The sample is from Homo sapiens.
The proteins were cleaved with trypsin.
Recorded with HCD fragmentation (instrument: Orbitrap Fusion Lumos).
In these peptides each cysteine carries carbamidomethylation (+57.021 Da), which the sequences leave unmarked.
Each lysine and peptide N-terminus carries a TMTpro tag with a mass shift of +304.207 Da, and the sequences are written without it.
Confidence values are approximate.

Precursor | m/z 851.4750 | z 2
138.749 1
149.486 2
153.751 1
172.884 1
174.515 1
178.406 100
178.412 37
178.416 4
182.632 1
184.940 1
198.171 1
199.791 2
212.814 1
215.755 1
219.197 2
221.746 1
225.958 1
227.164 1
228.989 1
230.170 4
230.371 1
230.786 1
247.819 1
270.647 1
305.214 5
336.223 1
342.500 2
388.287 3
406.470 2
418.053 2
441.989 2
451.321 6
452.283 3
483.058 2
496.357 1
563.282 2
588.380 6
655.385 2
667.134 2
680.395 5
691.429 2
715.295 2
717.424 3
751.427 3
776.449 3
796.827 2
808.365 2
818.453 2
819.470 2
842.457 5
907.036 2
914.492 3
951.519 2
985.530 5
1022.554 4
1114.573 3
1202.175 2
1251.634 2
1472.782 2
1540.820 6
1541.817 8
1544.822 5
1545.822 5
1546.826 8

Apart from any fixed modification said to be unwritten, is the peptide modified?
Negative.

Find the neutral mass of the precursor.
1700.935 Da, calculated as (m/z − 1.00728) × 2.

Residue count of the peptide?
It contains 9 residues.

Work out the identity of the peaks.
451.32 [y1+], 588.38 [y2+], 717.42 [y3+], 951.52 [y5+], 1022.55 [y6+], 452.28 [b1+], 680.40 [b3+], 751.43 [b4+], 914.49 [b5+], 985.53 [b6+], 1114.57 [b7+], 1251.63 [b8+], 305.21 [cleaved tag]

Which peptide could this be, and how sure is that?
{"FLDAYAEHK": 0.99}

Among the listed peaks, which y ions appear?
y1, y2, y3, y5 and y6.